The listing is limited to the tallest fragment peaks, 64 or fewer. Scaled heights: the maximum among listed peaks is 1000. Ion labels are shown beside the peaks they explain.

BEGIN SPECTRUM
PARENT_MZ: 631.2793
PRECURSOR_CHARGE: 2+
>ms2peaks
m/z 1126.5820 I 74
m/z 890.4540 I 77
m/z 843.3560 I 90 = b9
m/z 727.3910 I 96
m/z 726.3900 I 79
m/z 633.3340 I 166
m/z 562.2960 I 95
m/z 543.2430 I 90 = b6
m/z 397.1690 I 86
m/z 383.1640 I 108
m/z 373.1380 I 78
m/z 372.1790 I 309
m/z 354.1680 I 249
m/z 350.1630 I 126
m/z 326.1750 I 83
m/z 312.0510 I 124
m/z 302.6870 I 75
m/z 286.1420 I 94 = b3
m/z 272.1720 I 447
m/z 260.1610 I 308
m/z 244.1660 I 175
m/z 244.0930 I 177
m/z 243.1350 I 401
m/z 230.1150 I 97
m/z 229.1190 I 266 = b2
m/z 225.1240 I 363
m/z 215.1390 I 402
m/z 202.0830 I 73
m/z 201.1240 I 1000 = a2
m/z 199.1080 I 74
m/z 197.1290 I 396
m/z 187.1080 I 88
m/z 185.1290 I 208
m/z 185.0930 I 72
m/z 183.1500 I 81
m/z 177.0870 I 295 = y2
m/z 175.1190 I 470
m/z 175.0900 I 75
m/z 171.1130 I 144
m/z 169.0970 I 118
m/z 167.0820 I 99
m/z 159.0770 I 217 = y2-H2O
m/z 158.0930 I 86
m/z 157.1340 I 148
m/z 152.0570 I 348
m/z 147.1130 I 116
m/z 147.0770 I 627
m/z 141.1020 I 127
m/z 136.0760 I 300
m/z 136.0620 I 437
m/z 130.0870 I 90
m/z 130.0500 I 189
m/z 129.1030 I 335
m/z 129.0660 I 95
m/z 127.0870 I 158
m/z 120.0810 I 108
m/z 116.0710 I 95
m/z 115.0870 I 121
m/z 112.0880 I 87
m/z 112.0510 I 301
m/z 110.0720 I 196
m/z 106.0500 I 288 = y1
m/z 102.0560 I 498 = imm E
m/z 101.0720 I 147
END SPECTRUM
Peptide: DLGDAAGNEELAS 0.99
Mass error: -2.3 ppm
Bonds covered: 6 of 12
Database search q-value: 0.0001
Source protein: Histone acetyltransferase Spt10 (NCU09699, Q7S2S7)
Organism: Neurospora crassa
Order taken from the database: D1-L2, D4-A6, G7-E9, E10-L11

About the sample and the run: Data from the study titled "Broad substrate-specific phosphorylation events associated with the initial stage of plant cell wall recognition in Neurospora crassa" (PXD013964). Derived from Neurospora crassa. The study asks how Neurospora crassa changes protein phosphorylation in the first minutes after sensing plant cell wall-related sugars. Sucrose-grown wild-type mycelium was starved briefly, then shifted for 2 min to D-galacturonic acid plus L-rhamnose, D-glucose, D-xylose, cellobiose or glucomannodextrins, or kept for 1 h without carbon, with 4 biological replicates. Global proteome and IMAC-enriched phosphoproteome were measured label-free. Experimental condition: strain: FGSC 2489; genotype: wild type; medium: Vogel's salts, pre-grown on 2% sucrose; treatment: D-glucose; dose: 2 mM; time: 2 minute; extract: IMAC phosphopeptide enrichment. Digestion was done with trypsin. Data acquired on Q Exactive.